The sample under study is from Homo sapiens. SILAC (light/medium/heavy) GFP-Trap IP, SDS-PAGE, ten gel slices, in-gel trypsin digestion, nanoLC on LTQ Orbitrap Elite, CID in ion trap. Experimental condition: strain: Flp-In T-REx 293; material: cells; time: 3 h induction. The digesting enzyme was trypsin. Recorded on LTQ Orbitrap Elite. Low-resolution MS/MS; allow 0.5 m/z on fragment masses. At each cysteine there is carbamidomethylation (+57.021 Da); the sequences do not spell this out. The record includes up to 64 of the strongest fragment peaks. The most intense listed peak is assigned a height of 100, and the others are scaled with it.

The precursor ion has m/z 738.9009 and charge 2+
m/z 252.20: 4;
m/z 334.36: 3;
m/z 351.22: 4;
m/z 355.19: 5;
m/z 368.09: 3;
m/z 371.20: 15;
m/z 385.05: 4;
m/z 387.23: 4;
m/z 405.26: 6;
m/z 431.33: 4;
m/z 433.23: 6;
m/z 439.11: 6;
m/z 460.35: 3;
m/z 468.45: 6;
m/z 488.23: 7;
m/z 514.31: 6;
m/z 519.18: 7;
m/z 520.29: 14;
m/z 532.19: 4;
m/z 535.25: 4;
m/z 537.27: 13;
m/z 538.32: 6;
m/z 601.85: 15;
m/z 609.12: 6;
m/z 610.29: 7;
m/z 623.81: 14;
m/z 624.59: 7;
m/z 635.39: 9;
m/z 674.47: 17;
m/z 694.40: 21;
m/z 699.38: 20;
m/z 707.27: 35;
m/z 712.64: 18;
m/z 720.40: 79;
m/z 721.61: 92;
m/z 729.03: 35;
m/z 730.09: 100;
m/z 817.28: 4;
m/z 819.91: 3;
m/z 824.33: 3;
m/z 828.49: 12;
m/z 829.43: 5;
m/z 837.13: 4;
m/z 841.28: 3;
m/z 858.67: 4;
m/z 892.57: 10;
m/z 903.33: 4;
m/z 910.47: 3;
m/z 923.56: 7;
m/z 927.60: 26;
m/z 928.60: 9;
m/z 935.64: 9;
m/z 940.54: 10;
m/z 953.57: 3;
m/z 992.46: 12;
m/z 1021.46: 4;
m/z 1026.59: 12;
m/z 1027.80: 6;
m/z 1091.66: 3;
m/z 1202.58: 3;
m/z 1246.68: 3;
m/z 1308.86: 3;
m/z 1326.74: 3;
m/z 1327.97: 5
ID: ETGYVVER(+6)PSTTK(+4)
Probability: 99%
Mass error: +0.5 ppm
Explained intensity: 37%
Protein match: Bcl-2-associated transcription factor 1 (BCLAF1, Q9NYF8)
Residues: 463-475
Measured neutral mass: 1475.787 Da
Order not fixed by the main ion series: G3-Y4, P9-T11
Annotation:
252.20: y(2)
433.23: b(4)-H2O
520.29: y(5)-NH3
532.19: b(5)-H2O
537.27: y(5)
538.32: y(5) M+1
623.81: y(11)^2
674.47: y(12)^2
699.38: y(6)
730.09: precursor-H2O^2
828.49: y(7)
829.43: y(7) M+1
910.47: y(8)-NH3
923.56: b(8)-NH3
927.60: y(8)
928.60: y(8) M+1
940.54: b(8)
1026.59: y(9)
1246.68: y(11)
1326.74: b(12)